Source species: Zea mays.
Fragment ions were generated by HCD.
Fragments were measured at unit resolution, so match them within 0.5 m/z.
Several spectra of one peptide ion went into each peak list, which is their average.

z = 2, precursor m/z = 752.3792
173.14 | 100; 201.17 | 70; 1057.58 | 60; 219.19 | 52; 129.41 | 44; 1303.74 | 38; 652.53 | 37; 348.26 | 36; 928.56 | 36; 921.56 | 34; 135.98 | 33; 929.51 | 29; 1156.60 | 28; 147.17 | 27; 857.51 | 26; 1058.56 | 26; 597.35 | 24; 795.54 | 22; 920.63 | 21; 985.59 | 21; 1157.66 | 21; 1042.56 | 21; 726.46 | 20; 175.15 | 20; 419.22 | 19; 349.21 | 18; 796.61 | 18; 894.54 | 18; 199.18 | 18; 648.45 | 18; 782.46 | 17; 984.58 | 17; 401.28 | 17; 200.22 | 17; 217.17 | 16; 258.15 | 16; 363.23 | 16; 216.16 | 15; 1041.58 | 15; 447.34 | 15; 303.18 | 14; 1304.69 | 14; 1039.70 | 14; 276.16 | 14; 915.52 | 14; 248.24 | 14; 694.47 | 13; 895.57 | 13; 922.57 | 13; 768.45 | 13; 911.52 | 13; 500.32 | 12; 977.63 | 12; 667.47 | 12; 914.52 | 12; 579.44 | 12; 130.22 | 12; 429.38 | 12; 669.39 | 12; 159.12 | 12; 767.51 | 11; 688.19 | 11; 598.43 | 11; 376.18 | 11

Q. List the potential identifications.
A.
1. TVFVEAMEHAIEK [99%]

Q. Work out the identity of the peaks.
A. 147.17 is y1 | 276.16 is y2 | 597.35 is y5 | 726.46 is y6 | 857.51 is y7 | 928.56 is y8 | 1057.58 is y9 | 1156.60 is y10 | 1303.74 is y11 | 652.53 is y11(2+) | 201.17 is b2 | 348.26 is b3 | 447.34 is b4 | 579.44 is y5-H2O | 911.52 is y8-NH3 | 173.14 is a2 | 429.38 is b4-H2O or y7(2+) | 598.43 is y5 isotope | 1058.56 is y9 isotope | 1157.66 is y10 isotope | 1304.69 is y11 isotope

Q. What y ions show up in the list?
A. y1, y2, y5, y6, y7, y8, y9, y10 and y11.

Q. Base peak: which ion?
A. The peak at m/z 173.14 comes from a2, that is, the first 2 residues (TV), charge 1+, minus CO.

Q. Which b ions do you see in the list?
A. b2, b3 and b4.